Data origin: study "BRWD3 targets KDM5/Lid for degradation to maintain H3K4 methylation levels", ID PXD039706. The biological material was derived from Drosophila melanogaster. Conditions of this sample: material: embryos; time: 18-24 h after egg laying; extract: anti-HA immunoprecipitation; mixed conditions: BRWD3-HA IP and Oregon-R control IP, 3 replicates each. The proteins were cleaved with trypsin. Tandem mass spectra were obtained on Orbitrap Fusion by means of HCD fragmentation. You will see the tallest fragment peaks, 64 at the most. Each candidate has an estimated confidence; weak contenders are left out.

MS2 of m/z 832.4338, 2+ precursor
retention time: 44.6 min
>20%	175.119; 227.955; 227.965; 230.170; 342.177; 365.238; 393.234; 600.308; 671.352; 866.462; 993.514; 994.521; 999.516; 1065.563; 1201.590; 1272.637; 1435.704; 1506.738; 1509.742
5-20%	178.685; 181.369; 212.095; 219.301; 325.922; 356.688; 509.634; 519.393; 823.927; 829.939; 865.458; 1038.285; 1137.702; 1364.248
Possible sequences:
#1 [+229.1629]-YASNSLQAPGSPSR (prob. 0.90)
Matched intensity: 46%
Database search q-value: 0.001
From protein: Bent, isoform F (bt, D1YSG0)
Taxon: Drosophila melanogaster
Neutral mass: 1662.853 Da
Order not fixed by the main ion series: A2-N4, S5-L6, P9-S13
Ions assigned: 230.170: tag ion, 393.234: b1, 994.521: b7 13C, 1201.590: b10-NH3, 342.177: y3-NH3, 365.238: a1, 600.308: y6, 993.514: b7, 999.516: y10, 175.119: y1, 671.352: y7, 823.927: precursor-NH3(2+), 865.458: b6